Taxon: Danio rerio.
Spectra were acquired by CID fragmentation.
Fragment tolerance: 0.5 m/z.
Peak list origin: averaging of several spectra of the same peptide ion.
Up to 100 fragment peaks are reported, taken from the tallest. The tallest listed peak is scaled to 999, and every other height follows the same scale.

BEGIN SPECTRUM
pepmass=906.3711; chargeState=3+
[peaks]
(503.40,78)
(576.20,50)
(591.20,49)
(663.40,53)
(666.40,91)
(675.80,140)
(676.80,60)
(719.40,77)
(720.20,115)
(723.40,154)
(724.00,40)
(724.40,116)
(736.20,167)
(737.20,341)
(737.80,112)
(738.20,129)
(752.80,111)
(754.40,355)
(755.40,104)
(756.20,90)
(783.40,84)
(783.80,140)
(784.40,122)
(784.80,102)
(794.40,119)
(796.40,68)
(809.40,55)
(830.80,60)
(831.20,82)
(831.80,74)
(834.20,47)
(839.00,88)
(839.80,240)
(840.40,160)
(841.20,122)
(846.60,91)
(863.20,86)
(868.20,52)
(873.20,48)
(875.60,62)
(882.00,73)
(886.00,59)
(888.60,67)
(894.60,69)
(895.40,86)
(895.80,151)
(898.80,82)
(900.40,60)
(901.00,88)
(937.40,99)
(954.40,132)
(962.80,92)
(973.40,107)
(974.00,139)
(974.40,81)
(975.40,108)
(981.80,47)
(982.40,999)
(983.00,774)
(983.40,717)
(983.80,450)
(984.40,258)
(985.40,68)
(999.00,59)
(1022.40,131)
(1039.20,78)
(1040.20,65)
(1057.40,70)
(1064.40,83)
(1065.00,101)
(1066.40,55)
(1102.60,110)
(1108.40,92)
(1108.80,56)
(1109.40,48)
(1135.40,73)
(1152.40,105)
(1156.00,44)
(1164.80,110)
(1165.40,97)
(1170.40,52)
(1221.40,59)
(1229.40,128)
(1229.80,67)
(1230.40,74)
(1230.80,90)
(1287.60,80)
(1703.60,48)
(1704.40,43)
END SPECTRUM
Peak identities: y5 503.40 | b5 591.20 | y6 666.40 | y7 723.40 | b6-H2O 736.20 | b6-NH3 737.20 | b6 754.40 | b6 isotope 755.40 | y14^2+ 783.80 | y8 794.40 | b7-NH3 834.20 | y15^2+ 839.80 | y9-NH3 937.40 | y9 954.40 | b16^2+ 962.80 | y18^2+ 982.40 | b9-NH3 1022.40 | b9 1039.20 | b9 isotope 1040.20 | y19^2+ 1064.40 | b19^2+ 1108.40 | b10-NH3 1135.40 | b10 1152.40 | y21^2+ or b20^2+ 1164.80 | b21^2+ 1229.40
Best candidate: DC[Carbamidomethyl]NNSYPGMITDTM[Oxidation]FC[Carbamidomethyl]AGYLEGGK (90%)
PTMs: carbamidomethylation on C2, oxidation on M14 and carbamidomethylation on C16; Calculated monoisotopic mass: 2716.0914 Da; Bonds covered: 10 of 23; Residues the ladder does not order: D1-S5, P7-M9, T11-F15, L20-E21, G22-K24